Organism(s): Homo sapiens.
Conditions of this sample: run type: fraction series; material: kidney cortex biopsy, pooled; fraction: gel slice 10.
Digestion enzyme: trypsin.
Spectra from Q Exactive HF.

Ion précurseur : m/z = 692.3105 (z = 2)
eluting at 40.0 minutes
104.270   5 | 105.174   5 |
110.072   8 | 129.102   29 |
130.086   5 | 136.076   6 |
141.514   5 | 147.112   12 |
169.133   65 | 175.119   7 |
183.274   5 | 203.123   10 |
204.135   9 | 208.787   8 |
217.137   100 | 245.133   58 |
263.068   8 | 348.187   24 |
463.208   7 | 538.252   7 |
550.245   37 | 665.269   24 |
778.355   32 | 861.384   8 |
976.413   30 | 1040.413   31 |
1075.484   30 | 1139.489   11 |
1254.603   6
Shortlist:
1. IMVDM(+15.99)LDSDGSGK 0.99
Modified residues: oxidation on M5 | Calculated mass: 1382.6058 Da | Error: +0.5 ppm | Cleavages seen: 9 of 12 | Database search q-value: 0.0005 | Protein: Calpain-2 catalytic subunit (CAPN2, P17655) | Protein positions: 579-591 | Taxon: Homo sapiens | Order not fixed by the main ion series: I1-M2, D4-M5, G10-S11
What each peak is: 217.137 [a2], 245.133 [b2], 550.245 [y6], 778.355 [y8], 1040.413 [y10], 976.413 [y10-CH4SO], 1075.484 [y11-CH4SO], 129.102 [y1-H2O], 348.187 [y4], 665.269 [y7], 147.112 [y1], 1139.489 [y11], 204.135 [y2], 263.068 [int DM(+15.99)], 463.208 [y5], 130.086 [y1-NH3]